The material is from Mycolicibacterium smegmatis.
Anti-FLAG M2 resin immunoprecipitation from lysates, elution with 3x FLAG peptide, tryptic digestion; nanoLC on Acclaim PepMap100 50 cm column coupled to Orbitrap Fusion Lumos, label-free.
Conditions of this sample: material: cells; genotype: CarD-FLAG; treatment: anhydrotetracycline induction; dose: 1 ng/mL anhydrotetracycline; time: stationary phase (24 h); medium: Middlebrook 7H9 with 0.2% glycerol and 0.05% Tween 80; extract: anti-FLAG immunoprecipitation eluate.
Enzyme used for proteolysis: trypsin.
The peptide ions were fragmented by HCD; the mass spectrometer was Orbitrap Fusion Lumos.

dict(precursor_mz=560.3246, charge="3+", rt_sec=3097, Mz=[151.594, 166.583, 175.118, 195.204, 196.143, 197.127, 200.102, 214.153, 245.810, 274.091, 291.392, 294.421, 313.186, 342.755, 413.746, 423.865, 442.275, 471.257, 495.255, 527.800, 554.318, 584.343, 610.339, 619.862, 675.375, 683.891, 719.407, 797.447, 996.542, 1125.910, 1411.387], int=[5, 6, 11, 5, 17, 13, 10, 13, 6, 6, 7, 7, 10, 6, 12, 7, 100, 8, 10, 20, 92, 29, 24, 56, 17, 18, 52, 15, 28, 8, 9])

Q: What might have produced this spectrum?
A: QLAQAILDRLDPAVR
Assignment confidence: 0.99

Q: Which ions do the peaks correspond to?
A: 175.12 (y1), 200.10 (internal AQ), 214.15 (a2), 313.19 (b3), 413.75 (y7++), 442.28 (y4), 471.26 (y8++), 495.26 (b5-NH3), 527.80 (y9++), 554.32 (precursor-H2O+++), 584.34 (y10++), 610.34 (b11-H2O++), 619.86 (y11++), 675.38 (y12-NH3++), 683.89 (y12++), 719.41 (y13++)

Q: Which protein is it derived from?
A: Uncharacterized protein (MSMEG_4249, A0R038), residues 14 to 28.

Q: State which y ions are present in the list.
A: y1, y4, y7, y8, y9, y10, y11, y12 and y13.

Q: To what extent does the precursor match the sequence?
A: The expected m/z is 560.3248, making the error -0.4 ppm.

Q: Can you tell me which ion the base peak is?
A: The identity of the m/z 442.275 peak is y4: the last 4 residues (PAVR), charge 1+.